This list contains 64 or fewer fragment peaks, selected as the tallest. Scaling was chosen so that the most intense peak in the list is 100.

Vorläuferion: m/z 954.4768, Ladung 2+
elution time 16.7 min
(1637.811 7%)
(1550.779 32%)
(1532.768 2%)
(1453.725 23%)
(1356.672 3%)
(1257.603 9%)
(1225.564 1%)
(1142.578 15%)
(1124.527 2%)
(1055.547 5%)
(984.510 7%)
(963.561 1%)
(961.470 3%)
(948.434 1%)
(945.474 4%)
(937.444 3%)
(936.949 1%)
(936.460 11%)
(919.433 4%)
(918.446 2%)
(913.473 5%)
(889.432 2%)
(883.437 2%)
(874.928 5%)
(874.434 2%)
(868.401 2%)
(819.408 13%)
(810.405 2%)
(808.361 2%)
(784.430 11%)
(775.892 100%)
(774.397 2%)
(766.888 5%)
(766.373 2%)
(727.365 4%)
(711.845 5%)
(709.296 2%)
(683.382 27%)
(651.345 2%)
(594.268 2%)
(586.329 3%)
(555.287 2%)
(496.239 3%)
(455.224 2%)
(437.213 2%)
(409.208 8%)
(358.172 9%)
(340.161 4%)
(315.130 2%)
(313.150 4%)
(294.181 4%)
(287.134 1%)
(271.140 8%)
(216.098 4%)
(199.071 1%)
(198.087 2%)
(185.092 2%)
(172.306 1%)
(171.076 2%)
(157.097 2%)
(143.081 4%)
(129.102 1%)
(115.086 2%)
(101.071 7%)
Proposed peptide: AAQSPPVDSAAETPPREGK
Chance of being right: 0.99
Mods: none
Elemental formula: C80H130N24O30
Error: +0.3 ppm
Matched intensity: 87%
Protein match: Heat shock protein beta-3 (HSPB3, Q12988)
Species: Homo sapiens
Order taken from the database: P15-K19
Peak annotations: imm. Q = 101.071, a2 = 115.086, y1-H2O = 129.102, b2 = 143.081, SP-CO internal = 157.097, SP internal = 185.092, QS-H2O internal = 198.087, QS internal = 216.098, b3 = 271.140, AQS internal = 287.134, PPV internal = 294.181, QSP internal = 313.150, b4-H2O = 340.161, b4 = 358.172, PPVD internal = 409.208, b5-H2O = 437.213, b5 = 455.224, PPVDS internal = 496.239, y5 = 586.329, b7 = 651.345, y6 = 683.382, y14 2+ = 727.365, b8 = 766.373, y15-H2O 2+ = 766.888, y15 2+ = 775.892, y7 = 784.430, y16-H2O 2+ = 810.405, y16 2+ = 819.408, y17-H2O 2+ = 874.434, y17-NH3 2+ = 874.928, y17 2+ = 883.437, y8 = 913.473, precursor-H2O 2+ = 945.474, y9 = 984.510, y10 = 1055.547, b12 = 1124.527, y11 = 1142.578, b13 = 1225.564, y12 = 1257.603, y13 = 1356.672, y14 = 1453.725, y15-H2O = 1532.768, y15 = 1550.779, y16 = 1637.811

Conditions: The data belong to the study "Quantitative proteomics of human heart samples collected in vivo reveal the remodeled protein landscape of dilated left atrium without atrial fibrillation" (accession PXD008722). The sample is from Homo sapiens. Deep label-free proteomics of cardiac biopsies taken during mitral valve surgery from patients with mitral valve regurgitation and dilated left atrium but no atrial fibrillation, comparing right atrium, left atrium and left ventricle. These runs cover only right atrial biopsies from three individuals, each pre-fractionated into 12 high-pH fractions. Sample details: material: right atrium biopsy; clinical group: mitral valve regurgitation; fraction: 8. The proteins underwent trypsin digestion. Which instrument and fragmentation? Q Exactive and HCD.